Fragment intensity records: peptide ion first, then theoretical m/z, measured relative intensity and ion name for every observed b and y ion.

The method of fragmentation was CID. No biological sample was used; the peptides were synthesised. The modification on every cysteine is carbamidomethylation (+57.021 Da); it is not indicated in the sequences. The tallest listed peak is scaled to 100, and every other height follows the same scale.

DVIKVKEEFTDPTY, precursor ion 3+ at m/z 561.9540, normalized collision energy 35
- 182.081 11 y1
- 215.103 3 b2
- 328.187 1 b3
- 380.182 2 y3
- 471.269 1 b8^2
- 544.803 3 b9^2
- 595.327 2 b10^2
- 652.840 11 b11^2
- 683.445 1 b6
- 701.367 2 b12^2
- 735.380 4 y12^2
- 743.325 16 y6
- 751.891 100 b13^2

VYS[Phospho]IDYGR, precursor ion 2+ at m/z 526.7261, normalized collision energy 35
- 175.119 4 y1
- 232.140 9 y2
- 263.139 45 b2
- 395.204 26 y3
- 430.137 15 b3
- 510.231 62 y4
- 623.315 23 y5
- 658.248 15 b5
- 790.313 100 y6
- 953.376 7 y7

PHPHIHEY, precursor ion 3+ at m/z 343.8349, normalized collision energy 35
- 182.081 21 y1
- 235.119 100 b2
- 281.137 2 y4^2
- 291.661 1 b5^2
- 311.124 12 y2
- 332.172 8 b3
- 349.666 2 y5^2
- 360.190 38 b6^2
- 398.193 96 y6^2
- 424.712 50 b7^2
- 448.183 4 y3
- 466.722 57 y7^2
- 469.231 3 b4
- 561.267 12 y4
- 582.315 5 b5
- 698.326 4 y5

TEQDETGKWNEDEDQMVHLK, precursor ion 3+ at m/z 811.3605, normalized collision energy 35
- 231.098 4 b2
- 260.197 5 y2
- 359.156 6 b3
- 378.215 4 y6^2
- 397.256 29 y3
- 435.729 2 y7^2
- 474.183 11 b4
- 496.324 17 y4
- 500.250 6 y8^2
- 557.763 7 y9^2
- 595.260 6 b10^2
- 603.226 12 b5
- 622.285 5 y10^2
- 627.365 22 y5
- 659.781 8 b11^2
- 679.306 13 y11^2
- 704.273 7 b6
- 717.294 19 b12^2
- 755.423 23 y6
- 761.295 4 b7
- 772.346 31 y12^2
- 781.816 7 b13^2
- 836.393 14 y13^2
- 839.329 6 b14^2
- 864.904 37 y14^2
- 870.450 22 y7
- 889.390 11 b8
- 903.358 12 b15^2
- 915.428 54 y15^2
- 968.879 6 b16^2
- 979.949 41 y16^2
- 999.493 16 y8
- 1018.413 10 b17^2
- 1037.463 100 y17^2
- 1075.469 14 b9
- 1086.942 36 b18^2
- 1101.492 71 y18^2
- 1114.520 20 y9
- 1143.484 33 b19^2
- 1189.512 5 b10
- 1243.562 8 y10
- 1318.555 5 b11
- 1357.605 4 y11
- 1433.582 6 b12
- 1543.685 2 y12
- 1562.624 1 b13
- 1677.651 2 b14

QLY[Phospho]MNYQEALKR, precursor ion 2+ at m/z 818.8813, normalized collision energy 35
- 303.214 38 y2
- 416.298 44 y3
- 454.253 1 y7^2
- 485.180 3 b3
- 487.335 100 y4
- 576.795 49 y9^2
- 616.220 83 b4
- 698.310 34 y10^2
- 730.263 7 b5
- 731.825 4 b11^2
- 744.436 100 y6
- 754.852 9 y11^2
- 893.326 8 b6
- 907.500 67 y7
- 1021.385 47 b7
- 1150.427 4 b8
- 1152.583 17 y9
- 1221.465 3 b9
- 1334.549 3 b10
- 1395.613 7 y10
- 1462.644 2 b11

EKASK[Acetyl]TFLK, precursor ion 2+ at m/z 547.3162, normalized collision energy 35
- 258.145 4 b2
- 260.197 6 y2
- 293.663 6 b5^2
- 329.182 8 b3
- 407.265 9 y3
- 416.214 3 b4
- 418.747 3 y7^2
- 474.263 2 b8^2
- 482.795 24 y8^2
- 508.313 28 y4
- 586.320 2 b5
- 678.419 17 y5
- 765.451 44 y6
- 834.436 2 b7
- 836.488 100 y7
- 947.520 10 b8

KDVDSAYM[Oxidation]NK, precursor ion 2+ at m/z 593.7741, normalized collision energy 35
- 244.129 62 b2
- 343.198 4 b3
- 390.182 2 b7^2
- 408.191 2 y3
- 458.225 3 b4
- 463.700 4 b8^2
- 472.213 8 y8^2
- 520.721 8 b9^2
- 529.727 13 y9^2
- 545.257 8 b5
- 571.254 29 y4
- 616.294 1 b6
- 642.292 4 y5
- 729.324 13 y6
- 844.351 3 y7
- 926.392 7 b8
- 943.419 100 y8
- 1040.435 6 b9
- 1058.446 2 y9

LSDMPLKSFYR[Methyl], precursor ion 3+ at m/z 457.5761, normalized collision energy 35
- 201.123 13 b2
- 293.653 2 y4^2
- 316.150 4 b3
- 352.198 5 y2
- 357.700 3 y5^2
- 414.242 2 y6^2
- 436.731 1 b8^2
- 447.191 3 b4
- 462.769 6 y7^2
- 499.266 2 y3
- 510.265 1 b9^2
- 528.289 30 y8^2
- 586.298 97 y4
- 629.318 100 y10^2
- 657.328 3 b6
- 714.393 3 y5